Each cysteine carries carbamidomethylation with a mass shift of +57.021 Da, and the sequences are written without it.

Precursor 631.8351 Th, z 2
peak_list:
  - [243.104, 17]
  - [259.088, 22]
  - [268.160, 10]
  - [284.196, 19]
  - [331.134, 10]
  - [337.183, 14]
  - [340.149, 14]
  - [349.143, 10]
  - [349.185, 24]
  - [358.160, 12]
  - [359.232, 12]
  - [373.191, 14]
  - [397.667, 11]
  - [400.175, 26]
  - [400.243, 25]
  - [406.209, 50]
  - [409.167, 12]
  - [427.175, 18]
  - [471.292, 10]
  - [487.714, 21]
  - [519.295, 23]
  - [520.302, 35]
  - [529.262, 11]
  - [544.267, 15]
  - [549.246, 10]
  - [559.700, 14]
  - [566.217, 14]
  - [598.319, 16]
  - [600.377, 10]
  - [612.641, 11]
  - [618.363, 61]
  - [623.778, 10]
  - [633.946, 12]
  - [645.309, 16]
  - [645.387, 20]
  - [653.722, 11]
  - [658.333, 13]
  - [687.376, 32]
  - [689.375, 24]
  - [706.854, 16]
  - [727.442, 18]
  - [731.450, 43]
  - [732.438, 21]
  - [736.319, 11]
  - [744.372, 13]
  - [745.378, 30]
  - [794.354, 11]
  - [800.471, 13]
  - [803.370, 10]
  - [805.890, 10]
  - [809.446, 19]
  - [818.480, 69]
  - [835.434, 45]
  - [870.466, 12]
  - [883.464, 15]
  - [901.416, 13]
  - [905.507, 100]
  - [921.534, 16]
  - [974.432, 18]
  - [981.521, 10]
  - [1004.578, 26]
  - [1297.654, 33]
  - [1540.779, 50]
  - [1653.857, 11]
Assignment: EEVSSLVIGAMK - near certain
Chemical formula: C54H95N13O19S
Monoisotopic mass: 1261.6588 Da
Cleavages seen: 8 of 11
Source protein: Dynein axonemal heavy chain 17 (Dnah17, Q69Z23)
Residues: 964-975
Order taken from the database: A10-K12
Marked peaks:
mz,ion
259.088,b(2)
340.149,b(3)-H2O
349.185,y(3)
358.160,b(3)
373.191,int IGAM
406.209,y(4)
427.175,b(4)-H2O
519.295,y(5)
618.363,y(6)
645.309,b(6)
731.450,y(7)
744.372,b(7)
800.471,y(8)-H2O
818.480,y(8)
905.507,y(9)
1004.578,y(10)

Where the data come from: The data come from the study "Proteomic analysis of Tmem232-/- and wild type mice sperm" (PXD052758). The sample originates from Mus musculus. Recorded for this sample: material: sperm from caudal epididymis; time: 8 weeks old; multiplexed genotypes: Tmem232 knockout and wild type. Peptides were generated by digestion with trypsin. MS/MS acquired on timsTOF Pro. Processing: isotope clusters collapsed and converted to charge 1; other peaks left as measured.